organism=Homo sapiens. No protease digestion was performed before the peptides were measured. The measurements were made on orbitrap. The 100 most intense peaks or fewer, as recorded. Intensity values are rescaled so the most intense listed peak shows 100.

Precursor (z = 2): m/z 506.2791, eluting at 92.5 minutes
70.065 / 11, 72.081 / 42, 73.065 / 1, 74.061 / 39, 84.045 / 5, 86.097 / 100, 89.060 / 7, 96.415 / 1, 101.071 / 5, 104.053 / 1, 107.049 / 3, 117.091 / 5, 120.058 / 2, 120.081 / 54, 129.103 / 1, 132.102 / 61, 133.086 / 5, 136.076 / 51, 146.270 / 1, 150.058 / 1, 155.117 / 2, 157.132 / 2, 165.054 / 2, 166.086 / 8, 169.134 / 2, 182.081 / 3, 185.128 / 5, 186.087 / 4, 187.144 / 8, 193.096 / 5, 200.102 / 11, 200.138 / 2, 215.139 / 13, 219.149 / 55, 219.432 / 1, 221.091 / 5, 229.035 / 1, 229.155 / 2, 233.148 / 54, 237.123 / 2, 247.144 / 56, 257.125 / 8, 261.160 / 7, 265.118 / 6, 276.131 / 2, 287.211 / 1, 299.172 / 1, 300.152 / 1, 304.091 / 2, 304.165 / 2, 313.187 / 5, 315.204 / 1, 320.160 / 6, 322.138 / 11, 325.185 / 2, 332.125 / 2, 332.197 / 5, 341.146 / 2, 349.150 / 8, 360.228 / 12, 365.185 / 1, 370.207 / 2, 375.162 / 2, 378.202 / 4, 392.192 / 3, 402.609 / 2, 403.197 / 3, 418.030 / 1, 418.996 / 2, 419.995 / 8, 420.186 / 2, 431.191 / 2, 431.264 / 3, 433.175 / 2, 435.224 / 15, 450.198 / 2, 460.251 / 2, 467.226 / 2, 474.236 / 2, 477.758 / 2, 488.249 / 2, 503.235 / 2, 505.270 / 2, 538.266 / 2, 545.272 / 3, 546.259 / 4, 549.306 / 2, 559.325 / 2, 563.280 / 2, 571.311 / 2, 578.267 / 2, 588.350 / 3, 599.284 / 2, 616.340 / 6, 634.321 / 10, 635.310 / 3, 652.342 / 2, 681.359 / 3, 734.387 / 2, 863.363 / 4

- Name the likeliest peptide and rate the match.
  * VFIAQGYTL, very strong, 99%

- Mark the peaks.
  - 72.081: imm(V)
- 74.061: imm(T)
- 84.045: imm(Q-NH3)
- 86.097: imm(L/I)
- 101.071: imm(Q)
- 120.081: imm(F)
- 132.102: y1+
- 136.076: imm(Y)
- 157.132: int. IA-CO
- 185.128: int. IA
- 186.087: int. QG
- 193.096: int. GY-CO
- 200.102: int. AQ
- 215.139: y2-H2O+
- 219.149: a2+
- 221.091: int. GY
- 233.148: y2+
- 237.123: int. YT-CO
- 247.144: b2+
- 257.125: int. AQG
- 261.160: int. FI
- 265.118: int. YT
- 313.187: int. IAQ
- 322.138: int. GYT
- 332.197: int. FIA
- 349.150: int. QGY
- 360.228: b3+
- 370.207: int. IAQG
- 378.202: y3-H2O+
- 420.186: int. AQGY
- 431.264: b4+
- 435.224: y4-H2O+
- 450.198: int. QGYT
- 559.325: b5+
- 563.280: y5-H2O+
- 588.350: a6+
- 616.340: b6+
- 634.321: y6-H2O+
- 635.310: y6-NH3+
- 652.342: y6+

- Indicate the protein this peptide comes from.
  Protein O-mannosyl-transferase TMTC3 (TMTC3, Q6ZXV5), residues 203 to 211.